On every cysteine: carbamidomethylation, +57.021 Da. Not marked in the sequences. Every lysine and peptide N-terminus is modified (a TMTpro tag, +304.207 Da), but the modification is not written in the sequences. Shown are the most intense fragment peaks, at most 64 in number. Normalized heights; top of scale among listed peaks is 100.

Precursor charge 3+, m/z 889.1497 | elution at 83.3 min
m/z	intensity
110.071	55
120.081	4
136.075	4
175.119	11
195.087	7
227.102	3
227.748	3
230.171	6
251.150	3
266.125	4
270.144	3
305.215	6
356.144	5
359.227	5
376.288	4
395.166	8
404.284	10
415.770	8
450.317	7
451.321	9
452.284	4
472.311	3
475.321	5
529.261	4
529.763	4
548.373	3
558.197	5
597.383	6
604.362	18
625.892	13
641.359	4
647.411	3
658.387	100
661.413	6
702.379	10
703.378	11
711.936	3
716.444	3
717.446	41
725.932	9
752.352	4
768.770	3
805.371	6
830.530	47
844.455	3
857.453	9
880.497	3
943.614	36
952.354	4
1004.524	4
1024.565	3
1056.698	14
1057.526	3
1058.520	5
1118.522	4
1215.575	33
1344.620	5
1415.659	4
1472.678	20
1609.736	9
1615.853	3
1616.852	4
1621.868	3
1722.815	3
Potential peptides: {"VAELLLLHGAEPNCADPATLTR": "confident, 99%"}
Precursor mass error: +1.6 ppm
Bond coverage: 15 of 21
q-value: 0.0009
Observed mass: 2664.427 Da
Order taken from the database: N13-C14, A15-D16, P17-T21
Ions assigned:
110.071	55	imm H
120.081	4	none
136.075	4	none
175.119	11	y1
195.087	7	int(HG)
227.102	3	int(EP)
227.748	3	none
230.171	6	none
251.150	3	int(LH)
266.125	4	int(HGA)
270.144	3	int(PAT)
305.215	6	cleaved tag
356.144	5	none
359.227	5	none
376.288	4	a1
395.166	8	int(HGAE)
404.284	10	b1
415.770	8	none
450.317	7	none
451.321	9	none
452.284	4	none
472.311	3	none
475.321	5	b2
529.261	4	none
529.763	4	none
548.373	3	none
558.197	5	int(PNCAD)
597.383	6	b8 2+
604.362	18	b3
625.892	13	b9 2+
641.359	4	y6-NH3
647.411	3	none
658.387	100	y6
661.413	6	b10 2+
702.379	10	none
703.378	11	none
711.936	3	none
716.444	3	none
717.446	41	b4
725.932	9	b11 2+
752.352	4	none
768.770	3	none
805.371	6	y15 2+
830.530	47	b5
844.455	3	y8
857.453	9	none
880.497	3	none
943.614	36	b6
952.354	4	none
1004.524	4	b16 2+
1024.565	3	none
1056.698	14	b7
1057.526	3	none
1058.520	5	none
1118.522	4	y10
1215.575	33	y11
1344.620	5	y12
1415.659	4	y13
1472.678	20	y14
1609.736	9	y15
1615.853	3	none
1616.852	4	none
1621.868	3	none
1722.815	3	y16

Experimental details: Taxon: Homo sapiens. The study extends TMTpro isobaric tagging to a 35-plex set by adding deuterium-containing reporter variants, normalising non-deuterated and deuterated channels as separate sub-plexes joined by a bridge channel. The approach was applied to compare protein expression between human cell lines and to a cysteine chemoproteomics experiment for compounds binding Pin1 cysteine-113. The peptides result from digestion with trypsin. Fragmentation used: HCD.